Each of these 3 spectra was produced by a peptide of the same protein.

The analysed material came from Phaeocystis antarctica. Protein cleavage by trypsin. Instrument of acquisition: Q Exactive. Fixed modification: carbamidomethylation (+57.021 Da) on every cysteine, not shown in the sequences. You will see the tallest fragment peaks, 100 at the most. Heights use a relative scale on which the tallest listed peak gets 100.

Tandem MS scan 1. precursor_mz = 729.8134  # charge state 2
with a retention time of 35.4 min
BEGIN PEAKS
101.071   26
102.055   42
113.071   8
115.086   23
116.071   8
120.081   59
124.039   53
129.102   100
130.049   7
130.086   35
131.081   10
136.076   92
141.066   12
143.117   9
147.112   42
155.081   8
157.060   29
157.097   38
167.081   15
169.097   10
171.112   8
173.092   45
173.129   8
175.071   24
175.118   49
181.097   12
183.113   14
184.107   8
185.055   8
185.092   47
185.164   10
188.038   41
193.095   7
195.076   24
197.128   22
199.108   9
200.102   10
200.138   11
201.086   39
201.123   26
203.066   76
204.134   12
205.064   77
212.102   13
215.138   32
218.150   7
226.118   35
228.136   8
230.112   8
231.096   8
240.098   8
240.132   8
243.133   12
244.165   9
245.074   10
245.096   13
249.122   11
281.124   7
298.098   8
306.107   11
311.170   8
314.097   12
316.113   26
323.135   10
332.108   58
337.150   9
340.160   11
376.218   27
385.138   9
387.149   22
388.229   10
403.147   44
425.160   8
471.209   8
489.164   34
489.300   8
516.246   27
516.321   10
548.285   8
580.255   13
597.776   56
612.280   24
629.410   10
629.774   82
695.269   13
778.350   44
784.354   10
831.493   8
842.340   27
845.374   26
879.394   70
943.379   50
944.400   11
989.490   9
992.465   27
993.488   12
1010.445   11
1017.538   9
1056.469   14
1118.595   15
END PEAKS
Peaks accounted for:
203.066  b2
879.394  y8-64
120.081  imm(F)
332.108  b3
943.379  y8
175.118  y1
778.350  y7-64
403.147  b4
102.055  imm(E)
842.340  y7
175.071  a2
1056.469  y9
580.255  y5
695.269  y6
314.097  b3-18
385.138  b4-18
185.055  b2-18
Best match: SDEALTFDNSM(ox)GR (0.99)
Probably co-isolated: NPQTGETIQISAAK (2+), giving y1 147.112, b2 212.102, y2 218.150, b3 340.160, y4 376.218, y5 489.300, y8 831.493, y11 1118.595

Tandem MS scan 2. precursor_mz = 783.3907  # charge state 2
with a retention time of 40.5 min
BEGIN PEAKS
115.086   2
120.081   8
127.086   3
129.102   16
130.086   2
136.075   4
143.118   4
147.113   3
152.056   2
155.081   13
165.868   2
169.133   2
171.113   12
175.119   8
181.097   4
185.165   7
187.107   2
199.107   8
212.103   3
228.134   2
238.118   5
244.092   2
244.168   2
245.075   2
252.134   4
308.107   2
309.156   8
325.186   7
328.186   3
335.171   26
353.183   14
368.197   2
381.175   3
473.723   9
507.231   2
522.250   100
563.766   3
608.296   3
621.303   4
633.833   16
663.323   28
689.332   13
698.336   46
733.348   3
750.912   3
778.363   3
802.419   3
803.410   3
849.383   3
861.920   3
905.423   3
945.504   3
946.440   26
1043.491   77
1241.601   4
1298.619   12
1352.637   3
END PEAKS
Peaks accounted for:
522.250  y10(2+)
1043.491  y10
698.336  y14(2+)
663.323  y6
946.440  y9
353.183  internal PGPT
155.081  internal PG
689.332  y14-18(2+)
171.113  b2
1298.619  y13
473.723  y9(2+)
175.119  y1
199.107  internal PT
325.186  b4
621.303  y12(2+)
181.097  internal PT-18
1241.601  y12
252.134  internal PGP
143.118  a2
381.175  internal PPAD
127.086  internal PG-28
849.383  y8
563.766  y11-18(2+)
507.231  y4
244.092  internal ADG
228.134  internal GVA
Best match: GLPGPTPPADGVATCR (0.99)

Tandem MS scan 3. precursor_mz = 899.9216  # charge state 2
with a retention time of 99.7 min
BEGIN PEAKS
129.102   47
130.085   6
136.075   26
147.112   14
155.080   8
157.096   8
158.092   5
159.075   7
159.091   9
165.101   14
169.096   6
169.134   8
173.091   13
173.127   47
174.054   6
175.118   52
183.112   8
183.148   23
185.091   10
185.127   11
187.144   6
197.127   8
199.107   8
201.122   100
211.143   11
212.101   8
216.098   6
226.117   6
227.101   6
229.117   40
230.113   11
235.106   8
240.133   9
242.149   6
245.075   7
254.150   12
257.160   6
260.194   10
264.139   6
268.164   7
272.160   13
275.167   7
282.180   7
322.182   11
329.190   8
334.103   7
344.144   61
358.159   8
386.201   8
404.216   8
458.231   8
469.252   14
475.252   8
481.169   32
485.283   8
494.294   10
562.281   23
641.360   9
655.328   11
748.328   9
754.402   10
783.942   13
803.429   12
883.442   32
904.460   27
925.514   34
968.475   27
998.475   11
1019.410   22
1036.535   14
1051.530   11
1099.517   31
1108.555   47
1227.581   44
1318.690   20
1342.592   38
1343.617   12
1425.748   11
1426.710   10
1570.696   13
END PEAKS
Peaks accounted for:
201.122  a2
344.144  b3
175.118  y1
1227.581  y10
229.117  b2
1342.592  y11
883.442  y6
1099.517  y8
469.252  y3
1570.696  y13
998.475  y7
655.328  y4
230.113  internal GAT
322.182  y2
754.402  y5
159.091  imm(W)
358.159  internal EDL
212.101  internal GAT-18
158.092  y1-17
Best match: VEDLDGATDEVWFFR (0.99)

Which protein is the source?
Leishmanolysin (PANT1444_LOCUS14416, A0A7S0HTZ4).

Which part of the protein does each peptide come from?
GLPGPTPPADGVATCR (94-109), SDEALTFDNSMGR (155-167), VEDLDGATDEVWFFR (300-314).

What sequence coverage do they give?
Coverage by residue: 44 of 843 (5%).